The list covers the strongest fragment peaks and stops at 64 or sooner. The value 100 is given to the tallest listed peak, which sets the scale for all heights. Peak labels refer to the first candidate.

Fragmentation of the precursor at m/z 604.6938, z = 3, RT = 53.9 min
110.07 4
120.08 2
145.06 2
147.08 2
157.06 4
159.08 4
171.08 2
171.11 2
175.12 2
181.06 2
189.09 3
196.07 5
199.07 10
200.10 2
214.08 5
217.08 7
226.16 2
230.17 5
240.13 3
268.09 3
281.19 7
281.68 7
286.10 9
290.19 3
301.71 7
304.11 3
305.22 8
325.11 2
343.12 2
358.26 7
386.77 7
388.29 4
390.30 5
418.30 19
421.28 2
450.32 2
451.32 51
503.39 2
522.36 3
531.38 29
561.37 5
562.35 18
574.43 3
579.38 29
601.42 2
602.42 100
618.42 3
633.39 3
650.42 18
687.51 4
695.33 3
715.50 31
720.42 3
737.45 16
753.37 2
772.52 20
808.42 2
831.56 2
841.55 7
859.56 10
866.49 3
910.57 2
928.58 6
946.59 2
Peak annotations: 145.06 -> internal-GS, 159.08 -> internal-SA, 171.11 -> internal-IG, 189.09 -> internal-SE-CO, 199.07 -> internal-SE-H2O, 200.10 -> internal-AQ, 217.08 -> internal-SE, 226.16 -> y1++, 281.68 -> y2-NH3++, 286.10 -> internal-SSE-H2O, 290.19 -> y2++, 304.11 -> internal-SSE, 305.22 -> whole tag, 390.30 -> a1, 418.30 -> b1, 451.32 -> y1, 503.39 -> a2, 531.38 -> b2, 561.37 -> y2-H2O, 562.35 -> y2-NH3, 574.43 -> a3, 579.38 -> y2, 602.42 -> b3, 633.39 -> y3-NH3, 650.42 -> y3, 687.51 -> a4, 715.50 -> b4, 720.42 -> y4-NH3, 737.45 -> y4, 772.52 -> b5, 841.55 -> b6-H2O, 859.56 -> b6, 866.49 -> y5, 928.58 -> b7-H2O, 946.59 -> b7
Sequence: (+304.21)-LIAIGSSESAQK(+304.21)
P(correct): 0.99
Other possibilities: none found
Formula: C67[13C]14H140N16[15N]4O25 | Precursor error: -3.0 ppm | Bonds covered: 11 of 11 | Protein match: N(G),N(G)-dimethylarginine dimethylaminohydrolase 1 (DDAH1, O94760) | Location: 185-196 | Termini: one end was not made by the enzyme | Order taken from the database: none

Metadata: The sample was taken from Homo sapiens. Sample conditions: material: cells. Protein digestion was performed with trypsin. Precursor fragmentation: HCD.